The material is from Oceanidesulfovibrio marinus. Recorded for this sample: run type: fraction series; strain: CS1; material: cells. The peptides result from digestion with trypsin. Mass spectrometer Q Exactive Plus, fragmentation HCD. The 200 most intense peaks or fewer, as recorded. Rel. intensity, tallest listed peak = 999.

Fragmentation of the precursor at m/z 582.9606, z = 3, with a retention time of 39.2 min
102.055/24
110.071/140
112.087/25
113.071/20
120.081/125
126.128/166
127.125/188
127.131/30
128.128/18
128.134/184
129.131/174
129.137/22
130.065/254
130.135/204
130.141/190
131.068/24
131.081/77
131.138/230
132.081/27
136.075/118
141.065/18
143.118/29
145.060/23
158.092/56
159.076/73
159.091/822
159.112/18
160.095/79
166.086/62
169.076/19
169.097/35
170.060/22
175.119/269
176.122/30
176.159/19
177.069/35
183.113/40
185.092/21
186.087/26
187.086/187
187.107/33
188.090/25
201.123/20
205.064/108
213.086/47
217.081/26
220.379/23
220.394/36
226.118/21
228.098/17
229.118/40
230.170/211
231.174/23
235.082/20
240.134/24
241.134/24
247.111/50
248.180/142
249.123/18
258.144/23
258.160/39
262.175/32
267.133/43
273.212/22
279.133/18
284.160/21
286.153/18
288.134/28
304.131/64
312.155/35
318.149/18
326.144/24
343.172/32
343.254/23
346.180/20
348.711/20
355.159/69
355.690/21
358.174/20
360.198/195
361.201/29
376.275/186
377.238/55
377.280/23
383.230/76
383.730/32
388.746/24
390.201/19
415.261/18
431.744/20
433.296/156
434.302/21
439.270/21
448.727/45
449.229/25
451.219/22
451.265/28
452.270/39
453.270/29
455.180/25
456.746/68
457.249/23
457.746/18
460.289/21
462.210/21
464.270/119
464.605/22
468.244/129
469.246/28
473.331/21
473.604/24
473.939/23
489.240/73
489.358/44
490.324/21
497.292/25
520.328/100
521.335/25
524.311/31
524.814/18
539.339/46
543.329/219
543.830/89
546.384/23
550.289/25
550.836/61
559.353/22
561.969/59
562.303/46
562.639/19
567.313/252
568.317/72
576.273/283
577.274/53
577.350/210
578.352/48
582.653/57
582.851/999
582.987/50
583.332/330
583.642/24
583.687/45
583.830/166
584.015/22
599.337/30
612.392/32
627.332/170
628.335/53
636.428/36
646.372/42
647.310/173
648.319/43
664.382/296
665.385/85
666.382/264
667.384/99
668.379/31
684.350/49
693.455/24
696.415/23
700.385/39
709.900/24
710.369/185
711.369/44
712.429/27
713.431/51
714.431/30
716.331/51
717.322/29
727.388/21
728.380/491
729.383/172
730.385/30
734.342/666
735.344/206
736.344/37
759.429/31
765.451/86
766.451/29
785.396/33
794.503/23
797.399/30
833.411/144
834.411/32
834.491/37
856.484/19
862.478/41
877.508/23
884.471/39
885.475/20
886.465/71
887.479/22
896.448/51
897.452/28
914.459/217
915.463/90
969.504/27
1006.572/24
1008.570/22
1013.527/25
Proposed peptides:
  [+229.1629]-FSYTWVSASEGQR (prob. 99%)
Elemental formula: C76[13C]4H116N19[15N]O24 | Calculated mass: 1745.8576 Da | Explained intensity: 48% | Backbone bonds with an ion: 11 of 12 | Protein match: Hydrogenase iron-sulfur subunit (DQK91_21725, A0A6P1ZBX7) | Neutral mass: 1745.860 Da
Peaks accounted for:
immonium E	102.06
immonium R-NH3	112.09
immonium F	120.08
reporter ion	126.13
reporter ion	127.13
reporter ion	127.13
reporter ion	128.13
reporter ion	128.13
reporter ion	129.13
reporter ion	129.14
reporter ion	130.14
reporter ion	130.14
internal SA-CO	131.08
reporter ion	131.14
immonium Y	136.08
internal SA-H2O	141.07
y(1)-NH3	158.09
internal SA	159.08
immonium W	159.09
internal VS-CO	159.11
immonium W iso1	160.10
internal VS-H2O	169.10
y(1)	175.12
y(1) iso1	176.12
internal GQ	186.09
internal VS	187.11
internal SE	217.08
whole tag	230.17
whole tag iso1	231.17
internal VSA-H2O	240.13
internal VSA	258.14
y(2)-NH3	286.15
internal TW	288.13
y(3)-NH3	343.17
y(3)	360.20
y(3) iso1	361.20
b(1)	377.24
b(2)	464.27
y(4)	489.24
y(5)	576.27
y(5) iso1	577.27
a(3)	599.34
b(3)	627.33
b(3) iso1	628.34
y(6)	647.31
y(6) iso1	648.32
a(4)	700.39
b(4)-H2O	710.37
b(4)-H2O iso1	711.37
y(7)-H2O	716.33
b(4)	728.38
b(4) iso1	729.38
b(4) iso2	730.39
y(7)	734.34
y(7) iso1	735.34
y(7) iso2	736.34
y(8)	833.41
y(8) iso1	834.41
a(5)	886.47
b(5)-H2O	896.45
b(5)-H2O iso1	897.45
b(5)	914.46
b(5) iso1	915.46
b(6)	1013.53